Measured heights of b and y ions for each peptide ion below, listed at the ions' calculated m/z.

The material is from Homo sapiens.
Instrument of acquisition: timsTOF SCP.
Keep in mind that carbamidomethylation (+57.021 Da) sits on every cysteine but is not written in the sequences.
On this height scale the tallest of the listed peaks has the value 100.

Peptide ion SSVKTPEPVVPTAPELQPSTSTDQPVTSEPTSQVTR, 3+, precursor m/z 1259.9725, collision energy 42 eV
[
276.167 <32> [y2+]
402.235 <35> [b4+]
503.282 <57> [b5+]
503.294 <28> [y4+]
512.787 <65> [b10++]
590.326 <100> [y5+]
651.338 <54> [y12++]
729.378 <20> [b7+]
788.426 <26> [y7+]
880.975 <32> [b17++]
925.499 <46> [b9+]
973.017 <76> [b19++]
1004.501 <18> [y9+]
1009.487 <47> [y19++]
1024.567 <33> [b10+]
1105.548 <18> [y10+]
1243.106 <8> [y23++]
1293.705 <43> [b13+]
]

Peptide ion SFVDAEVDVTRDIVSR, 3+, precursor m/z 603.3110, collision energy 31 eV
[
235.108 <36> [b2+]
262.151 <52> [y2+]
334.176 <37> [b3+]
361.219 <31> [y3+]
449.203 <12> [b4+]
473.277 <59> [y8++]
474.303 <32> [y4+]
530.791 <29> [y9++]
580.325 <87> [y10++]
589.330 <19> [y5+]
644.846 <22> [y11++]
680.365 <60> [y12++]
724.357 <15> [b13++]
737.878 <100> [y13++]
748.351 <40> [b7+]
787.413 <77> [y14++]
860.947 <21> [y15++]
]

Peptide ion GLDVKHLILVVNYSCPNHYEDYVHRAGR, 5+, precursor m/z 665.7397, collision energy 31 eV
[
286.140 <63> [b3+]
298.672 <45> [y5++]
382.227 <100> [b7++]
429.738 <89> [y7++]
487.252 <83> [y8++]
495.311 <40> [b9++]
544.845 <66> [b10++]
551.773 <50> [y9++]
594.379 <50> [b11++]
633.305 <53> [y10++]
650.362 <56> [b6+]
763.446 <47> [b7+]
807.382 <38> [y13++]
876.530 <34> [b8+]
887.397 <43> [y14++]
930.913 <25> [y15++]
1069.466 <16> [y17++]
]

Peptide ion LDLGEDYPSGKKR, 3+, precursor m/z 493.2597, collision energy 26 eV
[
229.118 <11> [b2+]
336.711 <67> [y6++]
342.202 <21> [b3+]
418.243 <47> [y7++]
475.756 <5> [y8++]
488.330 <24> [y4+]
528.266 <32> [b5+]
540.278 <29> [y9++]
568.788 <46> [y10++]
575.362 <36> [y5+]
625.330 <48> [y11++]
643.293 <13> [b6+]
672.415 <100> [y6+]
682.844 <37> [y12++]
806.357 <19> [b7+]
835.478 <31> [y7+]
950.505 <18> [y8+]
1136.569 <21> [y10+]
]

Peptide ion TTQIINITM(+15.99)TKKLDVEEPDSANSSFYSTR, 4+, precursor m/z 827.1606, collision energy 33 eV
[
331.161 <60> [b3+]
337.169 <81> [y5++]
363.199 <73> [y3+]
444.245 <59> [b4+]
481.222 <92> [y8++]
526.262 <61> [y4+]
557.329 <61> [b5+]
560.257 <60> [y10++]
631.345 <100> [b11++]
666.297 <82> [y12++]
671.372 <69> [b6+]
673.330 <99> [y5+]
695.392 <87> [b12++]
760.362 <100> [y6+]
784.456 <12> [b7+]
847.394 <72> [y7+]
961.437 <90> [y8+]
988.024 <63> [b17++]
]

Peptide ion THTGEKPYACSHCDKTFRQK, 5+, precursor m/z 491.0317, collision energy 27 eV
[
239.114 <66> [b2+]
340.162 <40> [b3+]
397.183 <79> [b4+]
404.245 <90> [y6++]
431.272 <41> [y3+]
526.226 <36> [b5+]
541.774 <72> [y8++]
573.256 <100> [b10++]
654.321 <56> [b6+]
679.389 <54> [y5+]
733.835 <71> [y11++]
769.354 <61> [y12++]
807.484 <20> [y6+]
850.885 <44> [y13++]
922.510 <61> [y7+]
]

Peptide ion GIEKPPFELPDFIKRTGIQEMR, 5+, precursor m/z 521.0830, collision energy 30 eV
[
435.202 <62> [y3+]
559.809 <55> [y9++]
563.261 <10> [y4+]
689.885 <79> [y11++]
733.366 <52> [y6+]
747.398 <100> [y12++]
795.925 <77> [y13++]
834.414 <77> [y7+]
]

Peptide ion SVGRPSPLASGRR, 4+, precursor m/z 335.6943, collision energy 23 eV
[
273.659 <66> [y5++]
378.727 <55> [y7++]
388.242 <38> [y3+]
400.230 <67> [b4+]
422.243 <59> [y8++]
433.248 <39> [b9++]
470.770 <100> [y9++]
475.274 <28> [y4+]
497.283 <20> [b5+]
546.311 <22> [y5+]
659.395 <24> [y6+]
756.448 <38> [y7+]
]